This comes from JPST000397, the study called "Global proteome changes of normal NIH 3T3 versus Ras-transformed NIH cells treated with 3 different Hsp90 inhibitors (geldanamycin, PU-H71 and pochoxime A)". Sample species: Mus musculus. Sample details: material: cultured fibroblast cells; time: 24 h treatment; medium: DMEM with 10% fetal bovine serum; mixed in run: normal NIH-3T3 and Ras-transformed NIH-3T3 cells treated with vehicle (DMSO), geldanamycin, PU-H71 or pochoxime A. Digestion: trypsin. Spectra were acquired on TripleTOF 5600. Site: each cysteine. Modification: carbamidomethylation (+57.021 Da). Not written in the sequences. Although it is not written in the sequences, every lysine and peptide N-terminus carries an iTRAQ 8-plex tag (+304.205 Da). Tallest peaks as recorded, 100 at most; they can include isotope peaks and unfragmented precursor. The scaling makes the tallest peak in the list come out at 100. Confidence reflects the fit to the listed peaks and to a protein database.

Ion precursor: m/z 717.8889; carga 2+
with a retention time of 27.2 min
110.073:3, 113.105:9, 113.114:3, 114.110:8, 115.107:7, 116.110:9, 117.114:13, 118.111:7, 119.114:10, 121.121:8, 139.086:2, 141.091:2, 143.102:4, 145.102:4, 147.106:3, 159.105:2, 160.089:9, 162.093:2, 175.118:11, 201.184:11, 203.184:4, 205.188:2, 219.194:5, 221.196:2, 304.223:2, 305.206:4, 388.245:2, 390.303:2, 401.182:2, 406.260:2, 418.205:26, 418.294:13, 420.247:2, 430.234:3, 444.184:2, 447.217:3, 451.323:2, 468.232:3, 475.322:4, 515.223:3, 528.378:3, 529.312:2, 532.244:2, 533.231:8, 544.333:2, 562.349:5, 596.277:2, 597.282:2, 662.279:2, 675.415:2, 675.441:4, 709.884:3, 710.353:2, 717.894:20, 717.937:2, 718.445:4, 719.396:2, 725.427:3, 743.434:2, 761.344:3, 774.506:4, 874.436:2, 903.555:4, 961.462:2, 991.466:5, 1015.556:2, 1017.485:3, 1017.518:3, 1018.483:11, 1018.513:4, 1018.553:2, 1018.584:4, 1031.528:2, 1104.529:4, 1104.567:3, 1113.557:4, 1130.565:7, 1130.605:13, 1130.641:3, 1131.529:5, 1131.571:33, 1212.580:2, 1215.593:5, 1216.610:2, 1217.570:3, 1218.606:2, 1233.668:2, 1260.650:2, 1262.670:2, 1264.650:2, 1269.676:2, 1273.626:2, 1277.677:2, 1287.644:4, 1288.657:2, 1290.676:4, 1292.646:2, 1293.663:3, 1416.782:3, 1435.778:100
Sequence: LGSLVENNER
Reliability: very strong
Chemical formula: C53[13C]7H103N18[15N]O21; Theoretical neutral mass: 1433.7781 Da; Backbone bonds with an ion: 8 of 9; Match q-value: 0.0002; Taxon: Mus musculus; Precursor neutral mass: 1433.763 Da
Interpreted peaks:
* 175.118 = y(1)
* 418.205 = y(3)
* 532.244 = y(4)
* 1017.485 = y(9)
* 418.294 = b(1)
* 475.322 = b(2)
* 562.349 = b(3)
* 675.441 = b(4)
* 774.506 = b(5)
* 903.555 = b(6)
* 1260.650 = b(9)
* 401.182 = y(3)-NH3
* 515.223 = y(4)-NH3
* 544.333 = b(3)-H2O
* 390.303 = a(1)
* 717.894 = p 2+
* 113.105 = tag reporter
* 113.114 = tag reporter
* 114.110 = tag reporter
* 115.107 = tag reporter
* 116.110 = tag reporter
* 117.114 = tag reporter
* 118.111 = tag reporter
* 119.114 = tag reporter
* 121.121 = tag reporter